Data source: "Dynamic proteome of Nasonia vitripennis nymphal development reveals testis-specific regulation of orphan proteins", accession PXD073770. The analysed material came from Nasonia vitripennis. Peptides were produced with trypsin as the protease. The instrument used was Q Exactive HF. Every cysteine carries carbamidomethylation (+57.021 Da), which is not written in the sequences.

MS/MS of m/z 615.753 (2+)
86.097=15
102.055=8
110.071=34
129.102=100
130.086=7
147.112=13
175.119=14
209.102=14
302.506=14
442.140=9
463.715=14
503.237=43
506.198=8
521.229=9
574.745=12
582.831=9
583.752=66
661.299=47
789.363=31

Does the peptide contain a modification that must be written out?
Yes, modified as follows: acetylation on the N-terminus and oxidation on M1.

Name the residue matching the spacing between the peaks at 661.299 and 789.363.
The match is glutamine (Q): gap 128.064, residue mass 128.059.

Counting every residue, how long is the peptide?
10 residues in total.

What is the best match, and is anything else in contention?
{"(ac)-M(ox)DHQGTPCAR": 0.99}

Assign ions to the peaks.
| m/z | ion |
|---|---|
| 583.75 | prec-64^2+ |
| 661.30 | y6 |
| 503.24 | y4 |
| 110.07 | immonium H |
| 789.36 | y7 |
| 463.72 | y8^2+ |
| 175.12 | y1 |
| 521.23 | y9^2+ |
| 442.14 | b3 |
| 506.20 | b4-64 |